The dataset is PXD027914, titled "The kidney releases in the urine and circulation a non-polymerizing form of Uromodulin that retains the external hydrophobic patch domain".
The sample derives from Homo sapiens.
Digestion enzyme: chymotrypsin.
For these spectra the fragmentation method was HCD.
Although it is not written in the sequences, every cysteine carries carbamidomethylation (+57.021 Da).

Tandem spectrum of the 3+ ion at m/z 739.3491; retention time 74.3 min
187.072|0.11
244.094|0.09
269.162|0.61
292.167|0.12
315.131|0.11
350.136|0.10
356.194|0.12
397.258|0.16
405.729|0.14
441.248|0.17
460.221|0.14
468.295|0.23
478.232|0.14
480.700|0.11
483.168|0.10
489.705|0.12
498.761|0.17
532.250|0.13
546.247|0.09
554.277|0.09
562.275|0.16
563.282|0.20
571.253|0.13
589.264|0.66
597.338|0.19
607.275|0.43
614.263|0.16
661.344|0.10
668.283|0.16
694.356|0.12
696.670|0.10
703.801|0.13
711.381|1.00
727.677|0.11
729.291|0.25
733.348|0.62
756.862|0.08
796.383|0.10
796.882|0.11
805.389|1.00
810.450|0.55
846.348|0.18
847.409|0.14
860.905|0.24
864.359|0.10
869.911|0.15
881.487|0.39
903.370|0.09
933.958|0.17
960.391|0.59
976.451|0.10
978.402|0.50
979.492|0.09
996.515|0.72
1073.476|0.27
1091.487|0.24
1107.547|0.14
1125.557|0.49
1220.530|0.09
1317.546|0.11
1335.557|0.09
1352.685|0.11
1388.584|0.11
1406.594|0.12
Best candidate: EGYKEPCGGLEDAVNEAKHL
Estimated confidence: 99%
Theoretical neutral mass: 2215.0215 Da; Matched intensity: 91%; Bonds covered: 16 of 19; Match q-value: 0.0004; From protein: Collagen alpha-1(VI) chain (COL6A1, P12109); Measured neutral mass: 2215.025 Da; Stretches of unproven order: E1-G2, H19-L20
Peak annotations:
  187.072 b2
  244.094 internal NE
  269.162 y2
  292.167 internal YK
  315.131 internal NEA
  350.136 b3
  356.194 y6++
  397.258 y3
  405.729 y7++
  441.248 y8++
  460.221 b4-H2O
  468.295 y4
  478.232 b4
  480.700 b9-H2O++
  489.705 b9++
  498.761 y9++
  546.247 b10++
  554.277 y10-H2O++
  563.282 y10++
  589.264 b5-H2O
  597.338 y5
  607.275 b5
  614.263 internal PCGGLE
  668.283 b12++
  694.356 y6-NH3
  703.801 b13++
  711.381 y6
  733.348 prec-H2O+++
  756.862 y14++
  796.383 y15-H2O++
  796.882 y15-NH3++
  805.389 y15++
  810.450 y7
  846.348 b7-H2O
  860.905 y16-H2O++
  864.359 b7
  869.911 y16++
  881.487 y8
  903.370 b8-H2O
  933.958 y17++
  960.391 b9-H2O
  978.402 b9
  979.492 y9-NH3
  996.515 y9
  1073.476 b10-H2O
  1091.487 b10
  1107.547 y10-H2O
  1125.557 y10
  1220.530 b11
  1317.546 b12-H2O
  1335.557 b12
  1352.685 y13
  1388.584 b13-H2O
  1406.594 b13